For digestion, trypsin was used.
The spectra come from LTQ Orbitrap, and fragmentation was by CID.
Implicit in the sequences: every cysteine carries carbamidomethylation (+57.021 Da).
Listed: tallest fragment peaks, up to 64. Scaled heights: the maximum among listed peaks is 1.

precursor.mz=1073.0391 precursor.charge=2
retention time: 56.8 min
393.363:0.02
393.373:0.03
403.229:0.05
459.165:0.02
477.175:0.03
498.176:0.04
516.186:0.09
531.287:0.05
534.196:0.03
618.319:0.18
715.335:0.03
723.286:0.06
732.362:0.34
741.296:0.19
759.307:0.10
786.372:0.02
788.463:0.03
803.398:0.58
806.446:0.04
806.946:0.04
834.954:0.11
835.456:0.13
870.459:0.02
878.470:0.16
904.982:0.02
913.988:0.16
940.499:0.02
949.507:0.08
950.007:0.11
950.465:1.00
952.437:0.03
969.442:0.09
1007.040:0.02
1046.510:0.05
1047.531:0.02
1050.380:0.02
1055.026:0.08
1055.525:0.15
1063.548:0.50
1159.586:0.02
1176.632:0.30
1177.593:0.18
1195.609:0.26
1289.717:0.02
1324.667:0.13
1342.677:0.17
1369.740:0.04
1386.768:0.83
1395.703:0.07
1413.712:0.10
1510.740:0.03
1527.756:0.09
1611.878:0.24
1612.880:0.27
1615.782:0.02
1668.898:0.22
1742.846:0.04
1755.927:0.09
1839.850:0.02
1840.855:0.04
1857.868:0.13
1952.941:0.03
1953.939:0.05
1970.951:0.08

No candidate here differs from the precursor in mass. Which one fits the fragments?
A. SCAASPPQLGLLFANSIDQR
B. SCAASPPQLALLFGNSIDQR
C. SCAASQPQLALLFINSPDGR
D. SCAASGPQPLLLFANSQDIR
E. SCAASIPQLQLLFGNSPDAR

D, sequence SCAASGPQPLLLFANSQDIR. Matched b and y fragment ions: 20 for A, 13 for B, 8 for C, 29 for D and 8 for E.

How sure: 99%
Peak assignments: 403.229 -> y3 | 531.287 -> y4 | 618.319 -> y5 | 732.362 -> y6 | 803.398 -> y7 | 950.465 -> y8 | 1063.548 -> y9 | 1176.632 -> y10 | 1289.717 -> y11 | 1386.768 -> y12 | 1611.878 -> y14 | 806.446 -> y14^2+ | 1668.898 -> y15 | 834.954 -> y15^2+ | 1755.927 -> y16 | 878.470 -> y16^2+ | 913.988 -> y17^2+ | 949.507 -> y18^2+ | 477.175 -> b5 | 534.196 -> b6 | 759.307 -> b8 | 969.442 -> b10 | 1195.609 -> b12 | 1342.677 -> b13 | 1413.712 -> b14 | 1527.756 -> b15 | 1742.846 -> b17 | 1857.868 -> b18 | 1970.951 -> b19 | 715.335 -> y6-NH3 | 786.372 -> y7-NH3 | 1369.740 -> y12-NH3 | 904.982 -> y17-H2O^2+ | 940.499 -> y18-H2O^2+ | 459.165 -> b5-H2O | 516.186 -> b6-H2O | 741.296 -> b8-H2O | 1177.593 -> b12-H2O | 1324.667 -> b13-H2O | 1395.703 -> b14-H2O | 1510.740 -> b15-NH3 | 1839.850 -> b18-H2O | 1840.855 -> b18-NH3 | 1952.941 -> b19-H2O | 1953.939 -> b19-NH3 | 806.946 -> y14^2+ 13C | 835.456 -> y15^2+ 13C | 950.007 -> y18^2+ 13C | 1612.880 -> y14 13C